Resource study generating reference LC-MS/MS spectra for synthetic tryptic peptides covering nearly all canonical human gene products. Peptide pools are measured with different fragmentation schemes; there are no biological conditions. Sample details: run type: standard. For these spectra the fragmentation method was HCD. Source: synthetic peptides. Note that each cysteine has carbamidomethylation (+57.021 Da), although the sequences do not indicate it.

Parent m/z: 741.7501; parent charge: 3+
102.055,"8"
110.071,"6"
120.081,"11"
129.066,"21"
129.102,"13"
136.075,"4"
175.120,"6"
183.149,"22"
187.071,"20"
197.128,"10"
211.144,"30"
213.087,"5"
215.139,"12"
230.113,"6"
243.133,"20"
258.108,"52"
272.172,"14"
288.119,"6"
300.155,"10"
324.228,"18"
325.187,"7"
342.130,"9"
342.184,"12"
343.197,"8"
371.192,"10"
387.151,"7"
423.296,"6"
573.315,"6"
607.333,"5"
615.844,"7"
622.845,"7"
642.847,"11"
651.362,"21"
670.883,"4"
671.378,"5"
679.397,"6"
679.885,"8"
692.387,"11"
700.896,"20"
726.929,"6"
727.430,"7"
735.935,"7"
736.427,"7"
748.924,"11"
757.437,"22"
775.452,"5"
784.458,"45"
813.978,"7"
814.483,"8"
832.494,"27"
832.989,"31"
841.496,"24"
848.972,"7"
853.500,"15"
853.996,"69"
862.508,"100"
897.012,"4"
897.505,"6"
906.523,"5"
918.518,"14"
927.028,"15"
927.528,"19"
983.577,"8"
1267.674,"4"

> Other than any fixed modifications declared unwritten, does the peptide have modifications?
Modifications to report: none.

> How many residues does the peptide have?
Residues: 22.

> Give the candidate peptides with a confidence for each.
#1 AGELEPLLVAAGGGGRAYLRPR: confident

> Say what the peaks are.
102.055 imm(E)
129.066 b2
136.075 imm(Y)
175.120 y1
183.149 int PL-CO
187.071 int GE
211.144 int PL
215.139 int EL-CO
230.113 a3
243.133 int EL
258.108 b3
272.172 y2
300.155 int GEL
324.228 int PLL
343.197 a4
371.192 b4
423.296 int PLLV
607.333 y12-NH3^2+
615.844 y12^2+
642.847 y13-NH3^2+
651.362 y13^2+
692.387 y14-NH3^2+
700.896 y14^2+
748.924 y15-NH3^2+
757.437 y15^2+
775.452 y6
813.978 y16^2+
814.483 y16^2+ isotope
853.996 y17-NH3^2+
862.508 y17^2+
918.518 y18-NH3^2+
927.028 y18^2+
927.528 y18^2+ isotope
983.577 y19^2+

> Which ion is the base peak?
What appears at m/z 862.508 is y17^2+, namely the last 17 residues (PLLVAAGGGGRAYLRPR), charge 2+.

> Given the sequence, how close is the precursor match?
Calculated m/z 741.7501 implies an error of 0.0 ppm.